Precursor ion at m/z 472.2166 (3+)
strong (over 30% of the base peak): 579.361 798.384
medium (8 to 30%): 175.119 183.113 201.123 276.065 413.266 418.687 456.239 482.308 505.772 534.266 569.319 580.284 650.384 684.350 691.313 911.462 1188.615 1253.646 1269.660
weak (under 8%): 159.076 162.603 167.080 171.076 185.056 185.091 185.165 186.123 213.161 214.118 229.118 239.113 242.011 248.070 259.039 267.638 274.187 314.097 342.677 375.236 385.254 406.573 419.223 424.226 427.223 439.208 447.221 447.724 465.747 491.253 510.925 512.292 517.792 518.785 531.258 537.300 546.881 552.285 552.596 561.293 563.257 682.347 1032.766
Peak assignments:
175.119 y1
248.070 a2
274.187 y2
276.065 b2
342.677 y6++
375.236 y3
447.724 y8-NH3++
456.239 y8++
505.772 y9++
512.292 y4
552.285 y5-NH3
561.293 y10-H2O++
569.319 y5
684.350 y6
798.384 y7
911.462 y8
Best hit: DC[Carbamidomethyl]EVINDGHTVR - confident, 99%
Modifications: carbamidomethylation on C2
Formula: C56H91N19O22S
Theoretical neutral mass: 1413.6307 Da
Error: -1.9 ppm
Explained intensity: 37%
Backbone bonds with an ion: 10 of 11
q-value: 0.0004
Precursor neutral mass: 1413.628 Da

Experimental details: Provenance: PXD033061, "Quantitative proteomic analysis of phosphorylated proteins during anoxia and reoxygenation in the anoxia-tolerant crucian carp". The sample was obtained from Carassius carassius. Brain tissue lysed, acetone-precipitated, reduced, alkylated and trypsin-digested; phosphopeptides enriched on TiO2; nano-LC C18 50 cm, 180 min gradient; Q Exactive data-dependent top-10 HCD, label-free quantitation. Sample details: material: brain; extract: phosphopeptides (TiO2 enrichment). For digestion, trypsin was used. The instrument was Q Exactive.